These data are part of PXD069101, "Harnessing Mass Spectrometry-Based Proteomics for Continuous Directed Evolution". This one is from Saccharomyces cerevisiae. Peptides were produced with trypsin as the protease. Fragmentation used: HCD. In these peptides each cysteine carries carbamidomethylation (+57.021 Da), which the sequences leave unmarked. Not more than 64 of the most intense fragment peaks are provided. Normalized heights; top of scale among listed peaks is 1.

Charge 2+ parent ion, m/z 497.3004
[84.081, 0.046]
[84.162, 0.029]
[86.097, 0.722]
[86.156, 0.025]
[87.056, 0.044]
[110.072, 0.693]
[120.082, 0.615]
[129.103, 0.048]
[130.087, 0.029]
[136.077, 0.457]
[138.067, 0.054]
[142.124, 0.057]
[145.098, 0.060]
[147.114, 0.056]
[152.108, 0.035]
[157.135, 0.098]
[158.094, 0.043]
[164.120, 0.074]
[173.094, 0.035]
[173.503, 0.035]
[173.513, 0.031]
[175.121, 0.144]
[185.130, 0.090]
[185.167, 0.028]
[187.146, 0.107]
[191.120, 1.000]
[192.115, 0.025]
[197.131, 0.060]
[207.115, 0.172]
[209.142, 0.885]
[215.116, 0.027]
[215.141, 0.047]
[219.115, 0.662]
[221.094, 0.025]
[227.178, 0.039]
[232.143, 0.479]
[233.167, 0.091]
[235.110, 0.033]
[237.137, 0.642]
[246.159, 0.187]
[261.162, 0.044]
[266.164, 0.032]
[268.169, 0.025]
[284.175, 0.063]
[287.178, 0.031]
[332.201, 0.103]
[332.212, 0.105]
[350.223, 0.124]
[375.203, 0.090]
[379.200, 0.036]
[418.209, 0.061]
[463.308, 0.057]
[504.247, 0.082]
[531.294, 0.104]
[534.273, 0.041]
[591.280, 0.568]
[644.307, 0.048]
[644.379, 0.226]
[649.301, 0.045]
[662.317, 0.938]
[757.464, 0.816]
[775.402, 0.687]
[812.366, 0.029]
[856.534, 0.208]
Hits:
#1 HVILLAN(deam)GR (0.99)
Modifications: deamidation on N7; Molecular formula: C44H76N14O12; Precursor mass error: +9.6 ppm; Explained intensity: 44%; Cleavages seen: 7 of 8; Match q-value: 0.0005; Protein match: Adenosylhomocysteinase (SAH1, P39954); Observed mass: 992.586 Da
Fragment ions: immonium L/I 86.10, immonium H 110.07, int LA-CO 157.14, y1-NH3 158.09, y1 175.12, int LA 185.13, a2 209.14, y2-NH3 215.12, int IL 227.18, y2 232.14, b2 237.14, b3-H2O 332.21, b3 350.22, y4 418.21, b4 463.31, y5 531.29, y6 644.38, y7 757.46, y8 856.53